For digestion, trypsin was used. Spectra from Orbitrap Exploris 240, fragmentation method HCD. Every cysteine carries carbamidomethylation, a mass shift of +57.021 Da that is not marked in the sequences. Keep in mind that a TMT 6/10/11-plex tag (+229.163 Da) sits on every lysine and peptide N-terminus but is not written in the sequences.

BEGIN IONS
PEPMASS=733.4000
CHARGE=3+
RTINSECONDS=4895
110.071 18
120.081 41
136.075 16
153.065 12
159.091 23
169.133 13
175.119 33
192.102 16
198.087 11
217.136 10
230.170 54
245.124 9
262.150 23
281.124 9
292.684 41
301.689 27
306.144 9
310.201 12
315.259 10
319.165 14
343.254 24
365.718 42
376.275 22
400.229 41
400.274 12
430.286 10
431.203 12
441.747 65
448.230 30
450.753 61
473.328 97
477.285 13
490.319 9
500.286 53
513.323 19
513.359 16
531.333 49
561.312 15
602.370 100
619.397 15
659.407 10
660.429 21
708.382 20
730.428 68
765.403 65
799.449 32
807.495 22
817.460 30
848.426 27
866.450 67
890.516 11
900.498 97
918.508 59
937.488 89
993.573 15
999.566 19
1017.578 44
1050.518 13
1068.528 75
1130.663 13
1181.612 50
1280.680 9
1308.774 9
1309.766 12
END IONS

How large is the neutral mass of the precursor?
Subtract 1.00728 from the m/z and multiply the result by 3: 2197.178 Da.

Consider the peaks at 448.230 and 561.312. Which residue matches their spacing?
Observed 113.082, residue mass 113.084, matched to leucine or isoleucine (L/I).

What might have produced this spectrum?
LSTAQSTVLMATGFIWSR
Confidence: confident

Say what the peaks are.
b4+ = 602.370 | b7-H2O+ = 900.498 | y8+ = 937.488 | y9+ = 1068.528 | b5+ = 730.428 | y7+ = 866.450 | y6+ = 765.403 | b7+ = 918.508 | intact tag = 230.170 | y10+ = 1181.612 | b3+ = 531.333 | b8+ = 1017.578 | immonium F = 120.081 | y1+ = 175.119 | b6-H2O+ = 799.449 | b6+ = 817.460 | y3+ = 448.230 | b1+ = 343.254 | immonium W = 159.091 | y2+ = 262.150 | y5+ = 708.382 | b8-H2O+ = 999.566 | b3-H2O+ = 513.323 | y4+ = 561.312 | b9+ = 1130.663 | y9-H2O+ = 1050.518 | y3-NH3+ = 431.203 | a7+ = 890.516 | b2+ = 430.286 | a1+ = 315.259 | int. TGF = 306.144 | y11+ = 1280.680 | y2-NH3+ = 245.124